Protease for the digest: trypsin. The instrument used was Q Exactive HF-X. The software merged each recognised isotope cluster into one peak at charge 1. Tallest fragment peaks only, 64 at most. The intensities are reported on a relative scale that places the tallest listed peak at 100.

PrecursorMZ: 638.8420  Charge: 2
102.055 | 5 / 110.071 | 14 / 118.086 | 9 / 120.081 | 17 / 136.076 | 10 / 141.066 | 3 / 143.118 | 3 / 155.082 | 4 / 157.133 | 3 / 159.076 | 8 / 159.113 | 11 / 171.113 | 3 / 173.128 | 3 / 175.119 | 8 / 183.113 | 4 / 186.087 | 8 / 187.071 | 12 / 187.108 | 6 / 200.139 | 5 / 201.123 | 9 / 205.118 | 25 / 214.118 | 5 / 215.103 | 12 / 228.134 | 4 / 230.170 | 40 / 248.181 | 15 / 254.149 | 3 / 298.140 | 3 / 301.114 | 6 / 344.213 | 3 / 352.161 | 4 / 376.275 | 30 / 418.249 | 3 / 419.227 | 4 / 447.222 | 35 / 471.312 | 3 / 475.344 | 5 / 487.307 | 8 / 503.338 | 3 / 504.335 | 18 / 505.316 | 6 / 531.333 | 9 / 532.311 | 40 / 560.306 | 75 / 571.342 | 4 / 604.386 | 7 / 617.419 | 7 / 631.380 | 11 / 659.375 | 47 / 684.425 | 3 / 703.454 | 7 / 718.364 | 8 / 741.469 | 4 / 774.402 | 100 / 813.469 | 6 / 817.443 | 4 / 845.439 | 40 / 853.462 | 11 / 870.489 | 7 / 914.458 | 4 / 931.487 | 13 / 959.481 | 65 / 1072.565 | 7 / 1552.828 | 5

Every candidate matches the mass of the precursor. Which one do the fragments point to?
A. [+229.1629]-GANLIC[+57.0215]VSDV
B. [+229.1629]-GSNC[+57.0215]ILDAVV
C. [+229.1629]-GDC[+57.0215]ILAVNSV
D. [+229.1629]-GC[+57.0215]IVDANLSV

It's D: [+229.1629]-GC[+57.0215]IVDANLSV. b and y ions matched: 1 for A, 1 for B, 3 for C and 9 for D.

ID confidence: 0.99
Ion assignments: 118.086 y1 | 159.076 internal DA-CO | 173.128 internal LS-CO | 183.113 internal LS-H2O | 186.087 internal AN | 187.071 internal DA | 187.108 y2-H2O | 200.139 internal NL-CO | 201.123 internal LS | 205.118 y2 | 215.103 internal VD | 228.134 internal NL | 230.170 cleaved tag | 301.114 internal DAN | 419.227 a2 | 447.222 b2 | 532.311 a3 | 560.306 b3 | 631.380 a4 | 659.375 b4 | 774.402 b5 | 817.443 a6 | 845.439 b6 | 931.487 a7 | 959.481 b7 | 1072.565 b8